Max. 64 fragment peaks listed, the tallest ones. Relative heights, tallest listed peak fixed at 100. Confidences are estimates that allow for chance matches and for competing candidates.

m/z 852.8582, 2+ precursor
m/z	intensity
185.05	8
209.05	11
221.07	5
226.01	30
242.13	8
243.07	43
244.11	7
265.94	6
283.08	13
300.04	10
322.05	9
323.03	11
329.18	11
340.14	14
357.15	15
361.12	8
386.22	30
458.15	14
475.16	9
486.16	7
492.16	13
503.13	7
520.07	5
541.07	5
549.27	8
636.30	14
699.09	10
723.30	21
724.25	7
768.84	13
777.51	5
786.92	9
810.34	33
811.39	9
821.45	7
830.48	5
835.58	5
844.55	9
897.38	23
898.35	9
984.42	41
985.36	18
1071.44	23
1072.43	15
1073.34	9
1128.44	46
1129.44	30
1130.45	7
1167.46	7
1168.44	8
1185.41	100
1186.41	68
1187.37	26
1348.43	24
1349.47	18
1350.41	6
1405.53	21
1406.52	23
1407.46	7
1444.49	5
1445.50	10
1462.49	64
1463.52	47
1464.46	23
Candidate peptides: {"NQGGYGGSSSSSSYGSGR[Label:13C(6)15N(4)]": "99%"}
Modified residues: a heavy SILAC label on R18
Chemical formula: C60[13C]6H99N19[15N]4O30
Monoisotopic mass: 1703.7011 Da
Share of listed intensity explained: 72%
Measured neutral mass: 1703.702 Da
Order not shown by the fragments: N1-Q2
Peak annotations:
  185.05 y1
  226.01 b2-NH3
  242.13 y2
  243.07 b2
  283.08 b3-NH3
  300.04 b3
  329.18 y3
  340.14 b4-NH3
  357.15 b4
  386.22 y4
  492.16 a5
  503.13 b5-NH3
  520.07 b5
  549.27 y5
  636.30 y6
  723.30 y7
  724.25 y7+i
  786.92 y17-H2O^2
  810.34 y8
  811.39 y8+i
  897.38 y9
  898.35 y9+i
  984.42 y10
  985.36 y10+i
  1071.44 y11
  1072.43 y11+i
  1128.44 y12
  1129.44 y12+i
  1167.46 y13-H2O
  1168.44 y13-NH3
  1185.41 y13
  1186.41 y13+i
  1348.43 y14 or a15
  1405.53 y15
  1444.49 y16-H2O
  1445.50 b16-H2O
  1462.49 y16

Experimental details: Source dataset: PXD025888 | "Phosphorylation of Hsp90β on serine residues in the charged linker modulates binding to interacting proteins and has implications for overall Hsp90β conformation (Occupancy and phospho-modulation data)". Material from Homo sapiens was analysed. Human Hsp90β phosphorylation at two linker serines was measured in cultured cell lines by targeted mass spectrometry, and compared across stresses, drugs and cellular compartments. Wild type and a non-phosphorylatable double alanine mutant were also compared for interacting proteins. Spectrometer: Orbitrap Fusion. Fragment masses are of low resolution, good to about 0.5 m/z.